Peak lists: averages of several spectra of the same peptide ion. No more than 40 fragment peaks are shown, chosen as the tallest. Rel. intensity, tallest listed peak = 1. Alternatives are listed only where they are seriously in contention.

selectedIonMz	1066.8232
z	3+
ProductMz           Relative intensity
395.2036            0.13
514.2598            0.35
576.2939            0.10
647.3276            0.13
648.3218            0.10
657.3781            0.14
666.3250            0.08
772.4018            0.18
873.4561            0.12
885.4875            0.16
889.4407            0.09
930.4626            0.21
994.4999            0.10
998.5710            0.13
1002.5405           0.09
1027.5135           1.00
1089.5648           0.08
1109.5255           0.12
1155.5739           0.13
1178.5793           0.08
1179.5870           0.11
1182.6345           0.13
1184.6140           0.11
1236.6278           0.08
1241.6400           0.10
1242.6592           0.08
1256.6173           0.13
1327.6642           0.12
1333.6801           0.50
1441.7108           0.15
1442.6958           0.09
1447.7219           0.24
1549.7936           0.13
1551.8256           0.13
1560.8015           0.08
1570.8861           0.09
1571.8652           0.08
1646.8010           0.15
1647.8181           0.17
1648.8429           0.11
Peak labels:
mz,ion
514.2598,y8^2+
576.2939,y4
647.3276,y5
648.3218,y5 isotope
930.4626,y7
1027.5135,y8
1109.5255,y20-17^2+
1155.5739,y9
1256.6173,y10
1327.6642,y11
1441.7108,y12
1442.6958,y12 isotope
Top candidate: VAN(+0.98)DDGYDLGQGAGFYLNATQPPWATHYR
Chance of being right: 70%
Not ruled out: VANDDGYDLGQGAGFYLN(+0.98)ATQPPWATHYR, 20%
From protein: S-formylglutathione hydrolase YeiG (yeiG, P33018) | Residues: 88-116 | Species: Escherichia coli

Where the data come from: Taxonomy: Escherichia coli. MS2 fragmentation method: HCD.